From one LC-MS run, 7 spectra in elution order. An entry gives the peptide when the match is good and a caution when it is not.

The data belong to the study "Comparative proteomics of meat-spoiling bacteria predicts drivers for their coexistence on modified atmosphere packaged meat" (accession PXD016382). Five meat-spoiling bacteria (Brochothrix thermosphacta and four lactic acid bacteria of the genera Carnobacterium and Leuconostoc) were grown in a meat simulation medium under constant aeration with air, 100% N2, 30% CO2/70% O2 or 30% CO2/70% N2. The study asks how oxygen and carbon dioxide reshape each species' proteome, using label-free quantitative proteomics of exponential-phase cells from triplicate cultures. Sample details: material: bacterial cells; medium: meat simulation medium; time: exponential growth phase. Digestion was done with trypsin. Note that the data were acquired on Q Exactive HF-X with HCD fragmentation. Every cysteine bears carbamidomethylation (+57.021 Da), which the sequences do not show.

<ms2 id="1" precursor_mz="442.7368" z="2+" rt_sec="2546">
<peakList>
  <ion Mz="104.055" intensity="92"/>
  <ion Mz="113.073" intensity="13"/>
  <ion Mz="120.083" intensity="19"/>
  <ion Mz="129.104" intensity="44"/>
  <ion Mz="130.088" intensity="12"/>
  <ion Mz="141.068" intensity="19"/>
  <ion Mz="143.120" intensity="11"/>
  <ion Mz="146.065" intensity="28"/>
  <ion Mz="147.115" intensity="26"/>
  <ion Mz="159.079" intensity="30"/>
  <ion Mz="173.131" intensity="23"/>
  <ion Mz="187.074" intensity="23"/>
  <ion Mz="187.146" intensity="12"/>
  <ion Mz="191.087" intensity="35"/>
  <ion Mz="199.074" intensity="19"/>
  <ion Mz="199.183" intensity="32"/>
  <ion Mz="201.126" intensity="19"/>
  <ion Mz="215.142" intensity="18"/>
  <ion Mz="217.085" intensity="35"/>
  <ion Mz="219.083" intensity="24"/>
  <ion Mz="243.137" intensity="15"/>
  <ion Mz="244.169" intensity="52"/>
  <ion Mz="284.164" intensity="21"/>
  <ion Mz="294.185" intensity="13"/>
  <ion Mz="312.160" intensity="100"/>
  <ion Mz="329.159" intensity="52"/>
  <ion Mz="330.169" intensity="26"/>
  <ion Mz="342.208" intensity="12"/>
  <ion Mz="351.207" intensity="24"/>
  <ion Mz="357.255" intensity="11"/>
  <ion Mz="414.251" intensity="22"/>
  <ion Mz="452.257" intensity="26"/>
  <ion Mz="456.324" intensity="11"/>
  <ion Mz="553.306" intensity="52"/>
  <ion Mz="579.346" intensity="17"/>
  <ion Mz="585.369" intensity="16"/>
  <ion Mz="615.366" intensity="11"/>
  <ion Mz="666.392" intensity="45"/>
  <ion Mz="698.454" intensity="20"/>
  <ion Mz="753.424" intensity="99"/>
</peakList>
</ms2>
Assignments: y1 (147.12), y2 (294.19), y3 (351.21), y4 (452.26), y5 (553.31), y6 (666.39), y7 (753.42), b2 (219.08), y1-H2O (129.10), y1-NH3 (130.09), a2 (191.09), Imm-M (104.06), Imm-F (120.08)
Match: MSITTGFK [0.99]
Modifications: none
Calculated monoisotopic mass: 883.4473 Da
Precursor error: +13.2 ppm
Bonds covered: 7 of 7

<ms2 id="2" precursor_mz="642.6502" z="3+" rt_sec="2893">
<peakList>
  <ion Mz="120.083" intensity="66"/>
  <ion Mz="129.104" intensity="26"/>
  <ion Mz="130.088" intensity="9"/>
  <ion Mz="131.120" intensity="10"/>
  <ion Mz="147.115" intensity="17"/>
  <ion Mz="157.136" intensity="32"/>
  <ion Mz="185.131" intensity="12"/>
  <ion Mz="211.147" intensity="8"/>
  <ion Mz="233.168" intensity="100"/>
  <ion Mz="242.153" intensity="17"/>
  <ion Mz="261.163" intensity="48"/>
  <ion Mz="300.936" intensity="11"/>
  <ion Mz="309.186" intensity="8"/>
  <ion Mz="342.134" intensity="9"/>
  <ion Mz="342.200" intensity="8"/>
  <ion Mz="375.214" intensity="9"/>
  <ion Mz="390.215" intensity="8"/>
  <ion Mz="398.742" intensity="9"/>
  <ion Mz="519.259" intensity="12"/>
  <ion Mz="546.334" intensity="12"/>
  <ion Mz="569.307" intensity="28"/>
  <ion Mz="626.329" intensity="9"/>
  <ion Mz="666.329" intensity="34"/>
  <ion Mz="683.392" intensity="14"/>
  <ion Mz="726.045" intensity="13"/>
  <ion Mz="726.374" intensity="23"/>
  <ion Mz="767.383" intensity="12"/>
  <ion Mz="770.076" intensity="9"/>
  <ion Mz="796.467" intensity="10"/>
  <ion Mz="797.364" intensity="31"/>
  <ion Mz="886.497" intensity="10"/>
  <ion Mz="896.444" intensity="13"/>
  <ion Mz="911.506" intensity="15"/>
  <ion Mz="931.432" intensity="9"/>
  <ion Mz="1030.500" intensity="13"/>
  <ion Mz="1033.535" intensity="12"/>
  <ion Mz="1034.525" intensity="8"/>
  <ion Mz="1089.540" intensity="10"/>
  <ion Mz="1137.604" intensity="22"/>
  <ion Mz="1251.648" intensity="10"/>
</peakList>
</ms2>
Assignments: y3 (390.22), y4 (519.26), y5 (666.33), y6 (797.36), y7 (896.44), b2 (185.13), b9 (931.43), b10 (1030.50), a2 (157.14), Imm-F (120.08)
Match: AIADMKDGEVVMFENTR [0.90]
Modifications: none
Calculated monoisotopic mass: 1924.9023 Da
Precursor error: +13.7 ppm
Bonds covered: 7 of 16

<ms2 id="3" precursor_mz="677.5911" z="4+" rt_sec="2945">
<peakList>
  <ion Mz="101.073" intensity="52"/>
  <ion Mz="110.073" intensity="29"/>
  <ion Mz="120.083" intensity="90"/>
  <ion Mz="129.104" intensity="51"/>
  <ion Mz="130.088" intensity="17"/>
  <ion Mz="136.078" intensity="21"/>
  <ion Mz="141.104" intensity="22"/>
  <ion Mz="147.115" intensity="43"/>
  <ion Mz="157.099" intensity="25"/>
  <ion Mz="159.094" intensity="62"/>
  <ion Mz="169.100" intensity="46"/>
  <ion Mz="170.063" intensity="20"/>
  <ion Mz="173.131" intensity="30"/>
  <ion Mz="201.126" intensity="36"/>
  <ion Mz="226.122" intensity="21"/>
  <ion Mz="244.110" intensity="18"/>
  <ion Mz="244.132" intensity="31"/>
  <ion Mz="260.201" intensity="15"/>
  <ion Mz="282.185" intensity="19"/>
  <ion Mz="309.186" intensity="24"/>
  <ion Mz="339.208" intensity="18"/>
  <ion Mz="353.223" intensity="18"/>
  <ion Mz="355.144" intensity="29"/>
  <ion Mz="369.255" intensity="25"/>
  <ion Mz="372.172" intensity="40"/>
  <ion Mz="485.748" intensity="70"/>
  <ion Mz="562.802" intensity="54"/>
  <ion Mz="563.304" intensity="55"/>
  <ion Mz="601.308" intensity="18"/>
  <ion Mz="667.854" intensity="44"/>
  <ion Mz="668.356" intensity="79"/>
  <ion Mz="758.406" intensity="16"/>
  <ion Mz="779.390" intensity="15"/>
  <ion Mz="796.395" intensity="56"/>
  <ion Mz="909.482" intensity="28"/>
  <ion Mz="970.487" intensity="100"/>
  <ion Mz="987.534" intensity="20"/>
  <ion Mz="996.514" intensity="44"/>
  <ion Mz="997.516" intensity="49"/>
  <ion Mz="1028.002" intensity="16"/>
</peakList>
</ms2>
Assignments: y1 (147.12), y7 (758.41), y9 (970.49), y9^2 (485.75), y20^2 (1028.00), y23^3 (779.39), b2 (244.11), b3 (372.17), y1-H2O (129.10), y1-NH3 (130.09), b3-NH3 (355.14), internal PAI (282.19), internal PAIA (353.22), internal AIAI (369.26), Imm-Q (101.07), Imm-H (110.07), Imm-F (120.08), Imm-W (159.09)
Match: WGQPAIAITDHGGAQSFPDAFHAGQK [0.60] or other [0.40]

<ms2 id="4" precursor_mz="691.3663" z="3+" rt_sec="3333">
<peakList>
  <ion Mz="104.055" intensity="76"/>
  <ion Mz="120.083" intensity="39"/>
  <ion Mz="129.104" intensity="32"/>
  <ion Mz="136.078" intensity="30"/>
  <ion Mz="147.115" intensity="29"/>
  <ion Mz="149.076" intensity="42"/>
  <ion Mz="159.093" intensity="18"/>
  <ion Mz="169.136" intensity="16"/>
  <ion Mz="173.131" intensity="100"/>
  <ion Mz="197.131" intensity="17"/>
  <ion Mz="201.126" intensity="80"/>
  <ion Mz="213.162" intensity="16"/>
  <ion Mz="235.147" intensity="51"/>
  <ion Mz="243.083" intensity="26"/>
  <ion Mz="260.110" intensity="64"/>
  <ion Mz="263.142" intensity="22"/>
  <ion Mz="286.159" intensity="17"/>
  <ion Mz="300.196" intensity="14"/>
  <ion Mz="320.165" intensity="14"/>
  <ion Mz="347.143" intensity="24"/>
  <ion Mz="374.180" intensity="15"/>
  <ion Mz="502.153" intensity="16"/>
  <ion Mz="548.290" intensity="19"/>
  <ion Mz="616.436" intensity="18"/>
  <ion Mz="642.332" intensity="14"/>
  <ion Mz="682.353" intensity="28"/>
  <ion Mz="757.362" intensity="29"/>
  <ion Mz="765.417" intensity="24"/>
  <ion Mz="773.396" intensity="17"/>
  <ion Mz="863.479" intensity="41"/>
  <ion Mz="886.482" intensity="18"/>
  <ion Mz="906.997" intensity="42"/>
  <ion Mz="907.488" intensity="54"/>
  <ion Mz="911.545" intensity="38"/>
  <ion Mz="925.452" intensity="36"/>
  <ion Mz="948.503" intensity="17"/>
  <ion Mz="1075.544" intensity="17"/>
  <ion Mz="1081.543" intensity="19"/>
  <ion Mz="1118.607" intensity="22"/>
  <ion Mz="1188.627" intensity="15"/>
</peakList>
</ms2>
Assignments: y1 (147.12), y9 (1075.54), y10 (1188.63), y13^2 (765.42), y15^2 (863.48), y16^2 (907.00), b2 (260.11), b3 (347.14), y1-H2O (129.10), b2-NH3 (243.08), Imm-M (104.06)
Match: MQSPVLDLLEEEKGEQVK [0.90]
Modifications: none
Calculated monoisotopic mass: 2071.0507 Da
Precursor error: +12.7 ppm
Bonds covered: 6 of 17

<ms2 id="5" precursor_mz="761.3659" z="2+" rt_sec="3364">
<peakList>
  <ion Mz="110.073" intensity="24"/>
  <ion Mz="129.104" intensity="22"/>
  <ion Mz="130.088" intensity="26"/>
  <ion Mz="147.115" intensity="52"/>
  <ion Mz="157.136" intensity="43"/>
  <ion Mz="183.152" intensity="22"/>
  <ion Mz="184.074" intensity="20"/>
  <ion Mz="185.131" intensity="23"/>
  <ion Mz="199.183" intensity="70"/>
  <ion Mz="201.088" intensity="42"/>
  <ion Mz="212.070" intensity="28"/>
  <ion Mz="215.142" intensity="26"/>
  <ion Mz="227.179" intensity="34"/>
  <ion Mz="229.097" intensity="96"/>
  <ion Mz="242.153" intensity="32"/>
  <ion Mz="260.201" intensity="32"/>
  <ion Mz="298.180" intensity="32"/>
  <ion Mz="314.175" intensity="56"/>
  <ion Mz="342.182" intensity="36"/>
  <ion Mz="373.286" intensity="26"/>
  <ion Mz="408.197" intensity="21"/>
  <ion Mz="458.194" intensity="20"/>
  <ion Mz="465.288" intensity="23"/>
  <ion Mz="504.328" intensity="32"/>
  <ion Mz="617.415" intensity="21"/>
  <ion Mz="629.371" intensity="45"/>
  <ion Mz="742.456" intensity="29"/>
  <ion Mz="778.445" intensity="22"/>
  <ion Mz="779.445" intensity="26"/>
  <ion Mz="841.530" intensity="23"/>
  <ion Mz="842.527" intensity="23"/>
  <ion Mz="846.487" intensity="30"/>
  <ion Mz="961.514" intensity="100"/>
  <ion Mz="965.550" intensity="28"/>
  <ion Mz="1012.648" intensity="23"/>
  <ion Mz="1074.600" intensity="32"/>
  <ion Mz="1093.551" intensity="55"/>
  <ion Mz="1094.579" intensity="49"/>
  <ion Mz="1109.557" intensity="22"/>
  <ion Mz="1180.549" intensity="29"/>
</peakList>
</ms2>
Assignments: y1 (147.12), y3 (408.20), y9 (1180.55), b2 (229.10), b3 (342.18), y1-H2O (129.10), y1-NH3 (130.09), b2-NH3 (212.07)
Match: NNLSFDYFLNM[Oxidation]K [0.90]
Modifications: oxidation on M11
Calculated monoisotopic mass: 1520.6970 Da
Precursor error: +13.3 ppm
Bonds covered: 4 of 11
Probable co-eluting peptide: IITHPNFNGNTLDNDIMLIK (3+, m/z 761.74): b2 (227.18), y2 (260.20), y3 (373.29), b4 (465.29), y4 (504.33), y5 (617.42), y7 (846.49), y8 (961.51), y9 (1074.60)

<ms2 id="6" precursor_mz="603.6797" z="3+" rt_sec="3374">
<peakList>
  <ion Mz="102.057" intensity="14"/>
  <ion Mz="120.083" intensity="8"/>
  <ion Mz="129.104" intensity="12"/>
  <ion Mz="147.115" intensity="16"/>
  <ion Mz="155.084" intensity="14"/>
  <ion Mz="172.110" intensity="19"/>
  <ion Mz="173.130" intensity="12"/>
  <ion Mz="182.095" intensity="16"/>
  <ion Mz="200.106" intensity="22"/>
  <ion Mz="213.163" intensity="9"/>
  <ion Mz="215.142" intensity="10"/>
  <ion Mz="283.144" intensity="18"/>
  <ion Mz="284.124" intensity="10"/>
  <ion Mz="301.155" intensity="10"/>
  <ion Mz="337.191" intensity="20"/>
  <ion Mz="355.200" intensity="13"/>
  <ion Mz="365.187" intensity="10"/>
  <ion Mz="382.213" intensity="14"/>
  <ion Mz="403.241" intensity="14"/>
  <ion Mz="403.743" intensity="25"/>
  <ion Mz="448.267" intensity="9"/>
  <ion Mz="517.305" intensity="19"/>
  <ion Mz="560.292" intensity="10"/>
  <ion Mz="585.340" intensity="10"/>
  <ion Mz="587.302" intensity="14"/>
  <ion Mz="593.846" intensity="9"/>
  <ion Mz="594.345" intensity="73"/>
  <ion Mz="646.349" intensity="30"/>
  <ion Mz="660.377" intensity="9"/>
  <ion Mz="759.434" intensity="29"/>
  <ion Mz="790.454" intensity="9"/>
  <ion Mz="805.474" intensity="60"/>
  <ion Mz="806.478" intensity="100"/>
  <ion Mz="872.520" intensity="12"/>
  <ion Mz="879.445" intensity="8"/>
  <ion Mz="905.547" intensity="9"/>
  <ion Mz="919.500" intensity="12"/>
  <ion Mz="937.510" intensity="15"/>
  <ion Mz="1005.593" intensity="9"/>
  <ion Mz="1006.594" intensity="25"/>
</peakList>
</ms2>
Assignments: y1 (147.12), y4 (517.31), y5 (646.35), y6 (759.43), y7 (872.52), b8 (937.51), y1-H2O (129.10), b7-H2O (790.45), b8-H2O (919.50), Imm-E (102.06)
Match: IHTIIETELLEIQEK [0.90]
Modifications: none
Calculated monoisotopic mass: 1807.9931 Da
Precursor error: +13.3 ppm
Bonds covered: 5 of 14
Probable co-eluting peptide: QATVPFLMAVK (2+, m/z 602.85): b2 (200.11), b3 (301.16), y4 (448.27), y7 (805.47), y9 (1005.59)

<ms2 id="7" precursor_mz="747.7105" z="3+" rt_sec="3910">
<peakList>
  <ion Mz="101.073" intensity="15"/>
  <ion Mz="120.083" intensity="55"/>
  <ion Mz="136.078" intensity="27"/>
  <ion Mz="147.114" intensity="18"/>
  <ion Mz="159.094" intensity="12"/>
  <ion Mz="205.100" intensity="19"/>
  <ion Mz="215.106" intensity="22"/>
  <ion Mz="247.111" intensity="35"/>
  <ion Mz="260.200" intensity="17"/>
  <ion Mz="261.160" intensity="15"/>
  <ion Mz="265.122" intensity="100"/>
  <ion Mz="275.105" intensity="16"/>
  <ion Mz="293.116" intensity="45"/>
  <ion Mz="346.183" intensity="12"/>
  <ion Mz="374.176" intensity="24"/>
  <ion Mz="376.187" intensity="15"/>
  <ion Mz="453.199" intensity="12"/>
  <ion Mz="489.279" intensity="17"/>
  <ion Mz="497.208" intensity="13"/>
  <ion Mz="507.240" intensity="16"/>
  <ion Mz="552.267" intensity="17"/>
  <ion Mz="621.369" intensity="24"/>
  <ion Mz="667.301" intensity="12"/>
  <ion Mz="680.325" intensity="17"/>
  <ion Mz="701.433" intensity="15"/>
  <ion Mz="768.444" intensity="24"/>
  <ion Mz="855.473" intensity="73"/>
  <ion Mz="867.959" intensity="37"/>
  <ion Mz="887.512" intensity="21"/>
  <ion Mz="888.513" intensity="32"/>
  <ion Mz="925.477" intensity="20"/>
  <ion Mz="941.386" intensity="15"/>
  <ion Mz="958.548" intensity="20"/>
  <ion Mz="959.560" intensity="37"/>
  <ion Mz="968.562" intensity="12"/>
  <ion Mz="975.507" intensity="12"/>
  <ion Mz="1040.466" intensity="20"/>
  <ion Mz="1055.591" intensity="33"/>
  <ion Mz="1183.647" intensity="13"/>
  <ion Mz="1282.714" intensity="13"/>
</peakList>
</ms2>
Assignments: y1 (147.11), y2 (260.20), y5 (621.37), y6 (768.44), y7 (855.47), y8 (968.56), y9 (1055.59), y10 (1183.65), y11 (1282.71), y15^2 (867.96), y16^2 (925.48), b2 (293.12), b2-H2O (275.11), b3-H2O (374.18), b8-H2O (941.39), b9-H2O (1040.47), a2 (265.12), internal VD (215.11), internal PSHM (453.20), internal SFFD (497.21), internal PSHMV (552.27), internal PSHMVQ (680.33), Imm-Q (101.07), Imm-F (120.08), Imm-Y (136.08)
Match: EYVDPSHMVQSLSFFDVIK [0.99]
Modifications: none
Calculated monoisotopic mass: 2240.0824 Da
Precursor error: +12.2 ppm
Bonds covered: 12 of 18
Probable co-eluting peptide: FGSGWAWLVLDGGK (2+, m/z 746.89): b2 (205.10), y3 (261.16), y4 (376.19), y7 (701.43), y8 (887.51), y9 (958.55)